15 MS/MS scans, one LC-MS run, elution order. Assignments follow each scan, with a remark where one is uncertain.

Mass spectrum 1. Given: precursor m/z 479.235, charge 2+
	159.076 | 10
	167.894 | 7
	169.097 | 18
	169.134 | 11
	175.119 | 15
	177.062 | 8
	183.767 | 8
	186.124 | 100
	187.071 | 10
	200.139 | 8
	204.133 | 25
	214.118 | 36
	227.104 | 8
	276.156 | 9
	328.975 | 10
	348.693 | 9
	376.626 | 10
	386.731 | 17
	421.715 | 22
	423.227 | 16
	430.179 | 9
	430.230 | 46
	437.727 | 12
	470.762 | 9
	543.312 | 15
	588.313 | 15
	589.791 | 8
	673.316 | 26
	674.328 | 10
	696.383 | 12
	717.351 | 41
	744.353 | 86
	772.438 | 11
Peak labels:
ion	m/z
y2	204.13
y4	430.23
y7	673.32
y8	744.35
b2	214.12
a2	186.12
int(AD-28)	159.08
int(AD)	187.07
int(PE)	227.10
Rank 1: NVAGADPEGK 80% / something else 20%

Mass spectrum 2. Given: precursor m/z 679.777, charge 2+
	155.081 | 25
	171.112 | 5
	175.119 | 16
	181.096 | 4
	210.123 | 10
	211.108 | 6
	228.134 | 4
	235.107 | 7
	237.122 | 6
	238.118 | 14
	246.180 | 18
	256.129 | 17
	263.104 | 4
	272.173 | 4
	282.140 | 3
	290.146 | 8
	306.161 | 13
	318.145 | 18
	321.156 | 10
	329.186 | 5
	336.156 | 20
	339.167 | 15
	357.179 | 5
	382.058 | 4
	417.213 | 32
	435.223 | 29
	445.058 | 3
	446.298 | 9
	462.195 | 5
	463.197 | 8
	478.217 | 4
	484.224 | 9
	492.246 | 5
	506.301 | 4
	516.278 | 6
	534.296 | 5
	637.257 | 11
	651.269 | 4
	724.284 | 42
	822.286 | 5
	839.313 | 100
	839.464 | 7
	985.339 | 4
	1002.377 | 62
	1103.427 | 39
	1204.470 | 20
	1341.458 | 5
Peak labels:
ion	m/z
y1	175.12
y2	306.16
y5	637.26
y6	724.28
y7	839.31
y8	1002.38
y9	1103.43
y10	1204.47
y11^2+	651.27
b2	155.08
b3	256.13
b4	357.18
y7-17	822.29
y8-17	985.34
b3-18	238.12
b4-18	339.17
a3	228.13
Rank 1: GPTTYN(+0.98)SC(+57.02)GNMR 98%

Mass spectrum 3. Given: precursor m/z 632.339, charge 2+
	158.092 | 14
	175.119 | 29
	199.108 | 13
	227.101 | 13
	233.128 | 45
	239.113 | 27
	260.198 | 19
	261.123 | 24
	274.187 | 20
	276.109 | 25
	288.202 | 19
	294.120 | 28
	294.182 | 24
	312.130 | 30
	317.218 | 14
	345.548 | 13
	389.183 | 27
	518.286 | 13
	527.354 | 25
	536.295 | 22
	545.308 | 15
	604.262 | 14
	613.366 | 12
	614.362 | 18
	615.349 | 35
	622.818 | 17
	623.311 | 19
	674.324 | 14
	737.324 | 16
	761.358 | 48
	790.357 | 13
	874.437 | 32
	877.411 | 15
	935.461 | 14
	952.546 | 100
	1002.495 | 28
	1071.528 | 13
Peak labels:
ion	m/z
y2	260.20
y3	317.22
y5	527.35
y9	952.55
y10^2+	545.31
b3	312.13
b7	737.32
y10-18^2+	536.30
b3-18	294.12
Rank 1: SSHPEAQPIGLK 85% / something else 15%

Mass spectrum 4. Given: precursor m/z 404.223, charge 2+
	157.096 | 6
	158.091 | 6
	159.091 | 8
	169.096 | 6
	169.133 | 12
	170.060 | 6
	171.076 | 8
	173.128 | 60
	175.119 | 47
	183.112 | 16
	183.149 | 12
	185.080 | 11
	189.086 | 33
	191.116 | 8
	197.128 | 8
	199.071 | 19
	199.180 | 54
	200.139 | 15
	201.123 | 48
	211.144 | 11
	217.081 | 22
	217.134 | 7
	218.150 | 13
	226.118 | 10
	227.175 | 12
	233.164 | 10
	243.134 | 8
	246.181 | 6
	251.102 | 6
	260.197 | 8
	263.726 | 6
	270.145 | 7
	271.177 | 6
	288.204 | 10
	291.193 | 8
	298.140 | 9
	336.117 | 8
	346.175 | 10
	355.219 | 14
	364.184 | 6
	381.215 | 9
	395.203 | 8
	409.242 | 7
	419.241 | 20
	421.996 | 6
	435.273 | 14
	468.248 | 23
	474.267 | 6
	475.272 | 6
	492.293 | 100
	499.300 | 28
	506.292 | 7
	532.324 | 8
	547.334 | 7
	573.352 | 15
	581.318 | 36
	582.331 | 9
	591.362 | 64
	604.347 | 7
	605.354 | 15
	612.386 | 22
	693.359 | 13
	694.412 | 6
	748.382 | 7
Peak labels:
ion	m/z
y1	175.12
y2	288.20
y3	435.27
y4	492.29
y5	591.36
b2	217.08
y1-17	158.09
y2-17	271.18
y4-17	475.27
b2-18	199.07
b3-18	298.14
a2	189.09
Rank 1: DTVGFIR 99%

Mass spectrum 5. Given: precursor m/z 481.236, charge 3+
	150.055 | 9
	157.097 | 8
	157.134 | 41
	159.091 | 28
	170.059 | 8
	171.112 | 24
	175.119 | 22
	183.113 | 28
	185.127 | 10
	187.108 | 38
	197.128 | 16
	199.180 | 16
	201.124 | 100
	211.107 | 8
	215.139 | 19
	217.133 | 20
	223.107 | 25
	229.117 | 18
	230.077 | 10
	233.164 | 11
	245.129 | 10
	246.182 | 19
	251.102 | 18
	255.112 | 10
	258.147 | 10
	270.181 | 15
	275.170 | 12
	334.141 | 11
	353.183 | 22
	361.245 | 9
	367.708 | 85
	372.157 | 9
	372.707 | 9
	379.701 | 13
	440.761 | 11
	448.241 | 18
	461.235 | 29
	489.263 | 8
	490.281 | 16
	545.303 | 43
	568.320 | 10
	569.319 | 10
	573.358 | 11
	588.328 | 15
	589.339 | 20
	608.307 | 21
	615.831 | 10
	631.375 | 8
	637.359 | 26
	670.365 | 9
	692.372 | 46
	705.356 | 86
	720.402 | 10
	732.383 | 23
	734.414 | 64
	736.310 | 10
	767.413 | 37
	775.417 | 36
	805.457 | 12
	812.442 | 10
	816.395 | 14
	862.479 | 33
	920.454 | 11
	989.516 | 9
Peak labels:
ion	m/z
y3	275.17
y5	461.24
y6	608.31
y7	705.36
y7^2+	353.18
y9	920.45
b2	171.11
b3	258.15
y2-17	201.12
b8-18	816.40
int(FGE)	334.14
Rank 1: GLSYTSQPFGEGAK 99%

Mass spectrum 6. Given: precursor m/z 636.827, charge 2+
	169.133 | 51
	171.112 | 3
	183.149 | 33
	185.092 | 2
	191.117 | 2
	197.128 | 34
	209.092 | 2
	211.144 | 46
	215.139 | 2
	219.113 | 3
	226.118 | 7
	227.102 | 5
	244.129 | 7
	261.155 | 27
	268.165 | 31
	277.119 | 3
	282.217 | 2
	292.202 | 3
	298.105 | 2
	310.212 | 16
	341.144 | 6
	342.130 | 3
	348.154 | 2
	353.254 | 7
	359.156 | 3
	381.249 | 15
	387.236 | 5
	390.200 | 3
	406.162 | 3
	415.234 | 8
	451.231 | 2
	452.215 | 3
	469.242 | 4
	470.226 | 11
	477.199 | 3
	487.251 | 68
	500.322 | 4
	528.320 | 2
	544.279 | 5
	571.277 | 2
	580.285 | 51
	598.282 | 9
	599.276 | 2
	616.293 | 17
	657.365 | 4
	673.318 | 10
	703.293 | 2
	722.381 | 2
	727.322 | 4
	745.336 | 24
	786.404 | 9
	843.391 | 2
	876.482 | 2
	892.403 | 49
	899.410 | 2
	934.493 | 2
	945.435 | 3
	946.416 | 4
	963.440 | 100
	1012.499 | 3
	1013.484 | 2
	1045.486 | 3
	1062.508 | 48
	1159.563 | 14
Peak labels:
ion	m/z
y2	261.16
y3	390.20
y4	487.25
y5	616.29
y6	745.34
y7	892.40
y8	963.44
y9	1062.51
y10	1159.56
y10^2+	580.29
b2	211.14
b3	310.21
b4	381.25
b5	528.32
b6	657.37
b7	786.40
b9	1012.50
y2-17	244.13
y4-18	469.24
y4-17	470.23
y5-18	598.28
y6-18	727.32
y8-18	945.44
y8-17	946.42
y9-17	1045.49
y10-18^2+	571.28
b3-18	292.20
a2	183.15
a3	282.22
a4	353.25
a5	500.32
int(PV-28)	169.13
int(VA)	171.11
int(AF-28)	191.12
int(PV)	197.13
int(EP-18)	209.09
int(AF)	219.11
int(EP)	227.10
int(PVA)	268.17
int(FE)	277.12
int(PEN)	341.14
int(AFE)	348.15
int(FEE)	406.16
int(PVAF)	415.23
int(AFEE)	477.20
int(PVAFE)	544.28
int(PVAFEE)	673.32
Rank 1: LPVAFEEPENK 99%

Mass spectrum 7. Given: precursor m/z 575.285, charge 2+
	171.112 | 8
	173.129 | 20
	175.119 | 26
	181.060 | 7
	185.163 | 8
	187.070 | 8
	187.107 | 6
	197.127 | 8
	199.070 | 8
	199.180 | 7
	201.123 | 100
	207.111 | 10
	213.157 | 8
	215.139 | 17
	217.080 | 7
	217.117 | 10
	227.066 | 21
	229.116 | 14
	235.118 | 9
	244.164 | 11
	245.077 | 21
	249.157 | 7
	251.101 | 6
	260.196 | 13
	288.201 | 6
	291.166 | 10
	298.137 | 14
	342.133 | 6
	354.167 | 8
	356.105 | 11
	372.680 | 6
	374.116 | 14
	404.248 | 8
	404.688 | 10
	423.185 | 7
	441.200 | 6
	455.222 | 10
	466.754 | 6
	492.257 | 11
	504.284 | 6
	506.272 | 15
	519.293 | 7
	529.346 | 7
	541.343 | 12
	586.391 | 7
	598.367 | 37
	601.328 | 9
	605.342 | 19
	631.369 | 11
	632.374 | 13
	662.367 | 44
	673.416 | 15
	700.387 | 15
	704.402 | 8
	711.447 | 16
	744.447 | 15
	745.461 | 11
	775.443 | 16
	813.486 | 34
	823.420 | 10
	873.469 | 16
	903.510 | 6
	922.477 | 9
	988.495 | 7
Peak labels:
ion	m/z
y1	175.12
y2	288.20
y4	506.27
y5	605.34
y6	662.37
y7	775.44
b2	245.08
b3	374.12
y5-64	541.34
y6-64	598.37
y7-64	711.45
b2-18	227.07
b3-18	356.11
a2	217.08
Rank 1: EDEIGVM(+15.99)ALR with an M+1 precursor 99%

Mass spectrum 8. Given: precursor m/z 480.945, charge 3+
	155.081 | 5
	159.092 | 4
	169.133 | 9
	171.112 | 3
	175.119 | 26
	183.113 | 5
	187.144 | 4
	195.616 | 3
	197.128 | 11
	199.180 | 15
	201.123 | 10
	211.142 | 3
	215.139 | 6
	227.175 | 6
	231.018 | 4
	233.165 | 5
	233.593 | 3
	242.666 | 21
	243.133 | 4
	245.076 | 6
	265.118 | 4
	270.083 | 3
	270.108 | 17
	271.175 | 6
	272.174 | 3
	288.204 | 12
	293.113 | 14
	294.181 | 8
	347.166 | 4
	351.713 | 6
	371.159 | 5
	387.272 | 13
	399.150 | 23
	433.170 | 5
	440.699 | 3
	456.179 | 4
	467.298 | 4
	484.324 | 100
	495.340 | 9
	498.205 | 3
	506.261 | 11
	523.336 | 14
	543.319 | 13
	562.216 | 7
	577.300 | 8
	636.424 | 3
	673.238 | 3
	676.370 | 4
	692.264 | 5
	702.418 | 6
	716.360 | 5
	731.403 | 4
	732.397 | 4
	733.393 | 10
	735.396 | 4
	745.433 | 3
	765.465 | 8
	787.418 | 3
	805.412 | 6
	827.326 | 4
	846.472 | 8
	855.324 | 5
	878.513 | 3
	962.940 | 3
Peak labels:
ion	m/z
y2	294.18
y4	506.26
y5	577.30
y6	676.37
y7	805.41
b5	523.34
b6	636.42
b7	765.47
a5	495.34
Rank 1: RPGLVIEVAPDFK 90%

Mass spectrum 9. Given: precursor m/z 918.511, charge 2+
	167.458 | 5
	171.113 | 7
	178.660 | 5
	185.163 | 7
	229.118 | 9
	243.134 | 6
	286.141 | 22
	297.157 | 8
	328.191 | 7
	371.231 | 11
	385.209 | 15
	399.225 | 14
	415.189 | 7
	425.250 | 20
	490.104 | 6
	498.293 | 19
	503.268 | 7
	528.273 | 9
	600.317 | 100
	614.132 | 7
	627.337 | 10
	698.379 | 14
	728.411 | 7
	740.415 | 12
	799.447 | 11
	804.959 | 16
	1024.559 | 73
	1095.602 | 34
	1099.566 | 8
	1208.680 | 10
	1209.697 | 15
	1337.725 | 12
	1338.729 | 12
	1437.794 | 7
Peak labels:
ion	m/z
y4	503.27
y5	600.32
y6	728.41
y7	799.45
y9	1024.56
y10	1095.60
y11	1208.68
y12	1337.73
b2	171.11
b3	286.14
b4	399.23
b5	498.29
b6	627.34
b7	740.42
a4	371.23
int(LD)	229.12
int(EI)	243.13
int(APQ)	297.16
int(PQAK)	425.25
y12 isotope	1338.73
Rank 1: GLDLVEIAPQAKPPVC(+57.02)K with an M+1 precursor 99%

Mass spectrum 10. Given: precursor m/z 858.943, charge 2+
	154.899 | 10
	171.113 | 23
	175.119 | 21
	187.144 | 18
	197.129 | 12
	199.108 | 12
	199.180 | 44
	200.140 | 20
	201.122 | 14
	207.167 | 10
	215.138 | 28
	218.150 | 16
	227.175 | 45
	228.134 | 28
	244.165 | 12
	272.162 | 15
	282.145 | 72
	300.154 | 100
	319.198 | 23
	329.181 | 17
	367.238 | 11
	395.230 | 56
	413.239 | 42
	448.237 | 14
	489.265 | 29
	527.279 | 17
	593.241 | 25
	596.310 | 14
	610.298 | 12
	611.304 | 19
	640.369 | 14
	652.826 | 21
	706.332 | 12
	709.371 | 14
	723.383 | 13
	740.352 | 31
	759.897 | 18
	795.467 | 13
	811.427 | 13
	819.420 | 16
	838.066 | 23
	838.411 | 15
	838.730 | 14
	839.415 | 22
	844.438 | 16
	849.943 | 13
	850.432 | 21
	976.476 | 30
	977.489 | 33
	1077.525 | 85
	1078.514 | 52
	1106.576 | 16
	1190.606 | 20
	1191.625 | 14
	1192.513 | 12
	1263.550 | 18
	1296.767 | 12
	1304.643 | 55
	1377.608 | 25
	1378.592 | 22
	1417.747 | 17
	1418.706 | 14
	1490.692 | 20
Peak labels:
ion	m/z
y2	218.15
y3	319.20
y4	448.24
y5	611.30
y6	740.35
y7	839.42
y8	976.48
y9	1077.53
y10	1190.61
y11	1304.64
y11^2+	652.83
y12	1417.75
y12^2+	709.37
y13^2+	759.90
b2	199.11
b3	300.15
b4	413.24
b5	527.28
b6	640.37
b9^2+	489.27
b10	1106.58
y2-18	200.14
y2-17	201.12
b3-18	282.15
b4-18	395.23
a2	171.11
a3	272.16
parent-18^2+	849.94
parent-17^2+	850.43
int(IT-28)	187.14
int(IT-18)	197.13
int(IT)	215.14
int(IN)	228.13
int(TIN)	329.18
Rank 1: (+27.99)-GITINITHVEYETAK 90%

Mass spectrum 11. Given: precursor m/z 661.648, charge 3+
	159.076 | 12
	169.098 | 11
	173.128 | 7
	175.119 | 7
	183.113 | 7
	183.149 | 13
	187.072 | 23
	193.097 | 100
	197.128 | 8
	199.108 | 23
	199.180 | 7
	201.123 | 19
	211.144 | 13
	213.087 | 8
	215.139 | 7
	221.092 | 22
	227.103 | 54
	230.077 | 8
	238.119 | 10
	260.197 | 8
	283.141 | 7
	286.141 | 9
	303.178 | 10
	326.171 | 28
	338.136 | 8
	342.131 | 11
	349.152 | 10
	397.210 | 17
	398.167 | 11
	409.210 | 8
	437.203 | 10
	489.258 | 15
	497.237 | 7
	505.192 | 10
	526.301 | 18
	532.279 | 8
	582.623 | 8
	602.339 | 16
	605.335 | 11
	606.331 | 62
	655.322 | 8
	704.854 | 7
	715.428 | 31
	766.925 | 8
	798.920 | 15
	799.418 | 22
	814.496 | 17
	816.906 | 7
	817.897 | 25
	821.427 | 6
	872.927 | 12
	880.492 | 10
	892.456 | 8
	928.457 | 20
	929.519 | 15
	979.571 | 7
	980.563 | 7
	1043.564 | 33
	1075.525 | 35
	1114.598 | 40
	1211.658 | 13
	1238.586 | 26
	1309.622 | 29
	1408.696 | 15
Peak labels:
ion	m/z
y2	260.20
y4	526.30
y6	799.42
y7	928.46
y8	1075.53
y9	1238.59
y10	1309.62
y10^2+	655.32
y11	1408.70
y11^2+	704.85
y13^2+	817.90
b2	221.09
b3	349.15
y14-18^2+	872.93
a2	193.10
int(PEV)	326.17
int(PEVA)	397.21
Rank 1: GYQPEVAYFEC(+57.02)LHELK 99%

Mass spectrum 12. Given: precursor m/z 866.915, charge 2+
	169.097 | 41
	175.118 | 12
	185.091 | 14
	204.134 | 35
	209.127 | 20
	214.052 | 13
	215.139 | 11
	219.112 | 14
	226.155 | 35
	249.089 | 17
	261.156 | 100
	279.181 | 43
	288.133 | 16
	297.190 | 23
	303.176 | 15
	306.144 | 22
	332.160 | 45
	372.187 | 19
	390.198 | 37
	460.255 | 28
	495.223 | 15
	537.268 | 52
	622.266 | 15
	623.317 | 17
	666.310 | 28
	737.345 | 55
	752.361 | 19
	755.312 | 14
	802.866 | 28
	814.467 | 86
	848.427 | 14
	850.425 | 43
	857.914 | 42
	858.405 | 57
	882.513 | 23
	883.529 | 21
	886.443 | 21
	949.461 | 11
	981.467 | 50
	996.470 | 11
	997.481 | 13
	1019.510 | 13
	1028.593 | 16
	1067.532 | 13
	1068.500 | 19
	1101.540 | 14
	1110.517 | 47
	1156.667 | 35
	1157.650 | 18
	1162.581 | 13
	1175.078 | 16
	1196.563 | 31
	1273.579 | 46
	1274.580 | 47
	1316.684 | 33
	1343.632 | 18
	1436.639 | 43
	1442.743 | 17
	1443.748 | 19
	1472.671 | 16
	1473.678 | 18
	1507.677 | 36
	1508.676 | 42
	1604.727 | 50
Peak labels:
ion	m/z
y2	204.13
y3	261.16
y4	390.20
y5	537.27
y6	666.31
y7	737.35
y8	850.43
y9	981.47
y10	1110.52
y11	1273.58
y12	1436.64
y13	1507.68
y14	1604.73
y14^2+	802.87
b2	226.16
b3	297.19
b4	460.26
b5	623.32
b6	752.36
b10	1196.56
b11	1343.63
b12	1472.67
y4-18	372.19
b2-17	209.13
b3-18	279.18
parent-18^2+	857.91
parent-17^2+	858.41
int(PA)	169.10
int(PAY)	332.16
int(PAYY)	495.22
y11 isotope	1274.58
b12 isotope	1473.68
y13 isotope	1508.68
Rank 1: KPAYYEMLAEFEGGK 99%

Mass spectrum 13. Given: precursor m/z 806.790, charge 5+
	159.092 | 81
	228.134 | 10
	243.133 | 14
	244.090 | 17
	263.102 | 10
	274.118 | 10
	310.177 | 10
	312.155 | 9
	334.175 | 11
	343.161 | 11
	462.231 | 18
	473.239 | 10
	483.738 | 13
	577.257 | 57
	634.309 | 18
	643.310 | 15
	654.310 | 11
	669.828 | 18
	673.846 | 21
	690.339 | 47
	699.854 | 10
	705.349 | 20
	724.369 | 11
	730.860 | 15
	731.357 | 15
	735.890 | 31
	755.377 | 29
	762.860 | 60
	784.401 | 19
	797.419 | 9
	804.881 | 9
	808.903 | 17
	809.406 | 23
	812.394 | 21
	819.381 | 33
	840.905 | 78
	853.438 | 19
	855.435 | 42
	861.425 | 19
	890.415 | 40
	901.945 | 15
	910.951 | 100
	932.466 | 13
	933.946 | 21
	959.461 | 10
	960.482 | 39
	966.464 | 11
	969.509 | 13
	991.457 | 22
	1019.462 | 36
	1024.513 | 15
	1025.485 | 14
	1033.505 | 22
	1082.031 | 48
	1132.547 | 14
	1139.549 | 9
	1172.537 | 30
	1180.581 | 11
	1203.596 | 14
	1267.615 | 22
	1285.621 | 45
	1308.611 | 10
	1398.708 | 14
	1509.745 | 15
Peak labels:
ion	m/z
y6	724.37
y7	861.43
y8	932.47
y9	1033.51
y10	1180.58
y11	1267.62
y11^2+	634.31
y12^2+	669.83
y13^2+	705.35
y14^2+	762.86
y15^2+	812.39
y16^2+	840.91
y17^2+	933.95
y18^2+	991.46
b7	784.40
b8	855.44
b13^2+	673.85
b14	1509.75
b14^2+	755.38
b16^2+	853.44
b17^2+	910.95
b18^2+	960.48
b19^2+	1024.51
b20^2+	1082.03
y9-64	969.51
y14-64^2+	730.86
y16-64^2+	808.90
y18-64^2+	959.46
b17-18^2+	901.95
int(VQ)	228.13
int(QD)	244.09
int(PVD)	312.16
int(DVQ)	343.16
int(PVDVQD)	654.31
imm W	159.09
y14-64^2+ isotope	731.36
y16-64^2+ isotope	809.41
Rank 1: VIFHTDAAPSLGHYPVDVQDWGVDAASFTAHLM(+15.99)YGPK with an M+1 precursor 99%

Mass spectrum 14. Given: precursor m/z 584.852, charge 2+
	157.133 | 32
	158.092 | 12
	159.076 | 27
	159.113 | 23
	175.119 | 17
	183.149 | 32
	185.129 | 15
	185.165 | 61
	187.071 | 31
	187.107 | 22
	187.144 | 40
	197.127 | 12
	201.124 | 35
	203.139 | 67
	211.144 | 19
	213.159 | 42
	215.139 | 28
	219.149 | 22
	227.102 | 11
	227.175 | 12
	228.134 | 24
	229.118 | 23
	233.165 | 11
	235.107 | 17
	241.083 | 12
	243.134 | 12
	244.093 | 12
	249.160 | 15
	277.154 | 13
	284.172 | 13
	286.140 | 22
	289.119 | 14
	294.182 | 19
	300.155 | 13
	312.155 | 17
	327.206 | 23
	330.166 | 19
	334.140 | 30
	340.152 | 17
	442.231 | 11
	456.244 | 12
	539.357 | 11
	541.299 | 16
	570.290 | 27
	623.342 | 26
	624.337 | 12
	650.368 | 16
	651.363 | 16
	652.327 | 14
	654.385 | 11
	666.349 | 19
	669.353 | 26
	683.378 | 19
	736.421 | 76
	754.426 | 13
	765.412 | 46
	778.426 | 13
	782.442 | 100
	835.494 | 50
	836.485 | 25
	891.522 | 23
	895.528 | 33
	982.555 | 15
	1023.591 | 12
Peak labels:
ion	m/z
y2	203.14
b2	213.16
b5	539.36
b6	654.39
b8	782.44
b9	895.53
y2-18	185.13
b8-17	765.41
a2	185.17
int(DGA)	244.09
int(VLN)	327.21
int(LNVD)	442.23
Rank 1: IVLNVDGAIAAI 99%

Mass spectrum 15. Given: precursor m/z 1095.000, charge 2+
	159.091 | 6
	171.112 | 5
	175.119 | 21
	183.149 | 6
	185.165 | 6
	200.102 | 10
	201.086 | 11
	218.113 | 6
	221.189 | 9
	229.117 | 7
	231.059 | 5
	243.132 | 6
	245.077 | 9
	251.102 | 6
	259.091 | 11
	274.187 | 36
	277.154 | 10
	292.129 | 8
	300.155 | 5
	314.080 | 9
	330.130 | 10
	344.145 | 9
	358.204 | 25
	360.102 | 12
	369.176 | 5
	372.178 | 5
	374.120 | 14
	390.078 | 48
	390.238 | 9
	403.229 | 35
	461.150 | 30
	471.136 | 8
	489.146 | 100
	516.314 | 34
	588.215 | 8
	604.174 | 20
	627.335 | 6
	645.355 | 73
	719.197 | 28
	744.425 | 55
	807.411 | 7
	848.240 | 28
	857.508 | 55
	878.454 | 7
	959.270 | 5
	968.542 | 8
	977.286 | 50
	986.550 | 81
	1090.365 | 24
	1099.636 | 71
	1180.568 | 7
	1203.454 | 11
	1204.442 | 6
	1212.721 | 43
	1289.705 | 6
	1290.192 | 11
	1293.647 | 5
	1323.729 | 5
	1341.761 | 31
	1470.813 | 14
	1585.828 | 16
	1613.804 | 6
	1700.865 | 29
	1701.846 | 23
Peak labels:
ion	m/z
y1	175.12
y2	274.19
y3	403.23
y4	516.31
y5	645.36
y6	744.43
y7	857.51
y8	986.55
y9	1099.64
y10	1212.72
y11	1341.76
y12	1470.81
y13	1585.83
y14	1700.87
b3	390.08
b4	489.15
b5	604.17
b6	719.20
b7	848.24
b8	977.29
b9	1090.37
b10	1203.45
y8-18	968.54
b4-18	471.14
b8-18	959.27
a4	461.15
int(VE)	229.12
int(DD)	231.06
int(EL)	243.13
int(DE)	245.08
int(EE)	259.09
int(VDD)	330.13
int(DDE)	360.10
int(EEL)	372.18
int(DEE)	374.12
Rank 1: C(+39.99)DMVDDEELLELVELEVR 70% / something else 30%

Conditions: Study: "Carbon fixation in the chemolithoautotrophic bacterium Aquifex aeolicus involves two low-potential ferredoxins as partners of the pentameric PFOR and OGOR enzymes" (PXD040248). The sample was sourced from Aquifex aeolicus. Conditions of this sample: strain: VF5; material: cells; medium: SME mineral medium with thiosulfate under H2/CO2; time: late exponential phase; extract: total protein extract (5% SDS), S-Trap digestion. Proteolysis: trypsin. Fragmentation was carried out by HCD, with Q Exactive as the instrument.